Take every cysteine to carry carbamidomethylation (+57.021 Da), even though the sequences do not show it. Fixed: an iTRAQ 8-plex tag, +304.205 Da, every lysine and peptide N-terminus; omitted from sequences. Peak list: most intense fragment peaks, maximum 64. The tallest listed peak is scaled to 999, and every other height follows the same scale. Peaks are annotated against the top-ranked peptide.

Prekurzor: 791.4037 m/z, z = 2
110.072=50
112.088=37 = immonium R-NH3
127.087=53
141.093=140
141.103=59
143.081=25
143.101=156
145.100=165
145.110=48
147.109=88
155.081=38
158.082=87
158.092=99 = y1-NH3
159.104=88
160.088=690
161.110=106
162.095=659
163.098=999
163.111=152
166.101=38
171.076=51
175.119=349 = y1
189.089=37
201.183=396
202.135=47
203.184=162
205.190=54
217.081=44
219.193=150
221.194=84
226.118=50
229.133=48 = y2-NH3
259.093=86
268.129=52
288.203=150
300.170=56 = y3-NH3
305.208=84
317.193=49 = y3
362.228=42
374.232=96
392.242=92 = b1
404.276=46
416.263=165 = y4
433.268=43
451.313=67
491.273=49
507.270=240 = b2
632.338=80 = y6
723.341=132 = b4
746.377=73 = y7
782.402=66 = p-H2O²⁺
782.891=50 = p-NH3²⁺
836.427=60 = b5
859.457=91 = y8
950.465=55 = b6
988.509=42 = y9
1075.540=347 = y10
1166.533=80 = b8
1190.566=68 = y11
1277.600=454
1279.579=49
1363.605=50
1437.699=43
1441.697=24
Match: SDSELNSEVAAR
Conf.: secure, 99%
PTMs: only the fixed ones; Elemental formula: C57[13C]7H108N19[15N]O26; Theoretical neutral mass: 1580.7949 Da; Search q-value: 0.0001; Organism: Homo sapiens; Observed mass: 1580.793 Da

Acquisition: Biological source: Homo sapiens. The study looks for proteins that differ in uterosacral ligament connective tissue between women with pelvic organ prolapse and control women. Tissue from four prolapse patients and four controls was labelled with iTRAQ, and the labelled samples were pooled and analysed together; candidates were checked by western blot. Sample conditions: material: uterosacral ligament connective tissue. For digestion, trypsin was used. MS/MS acquired on Q Exactive.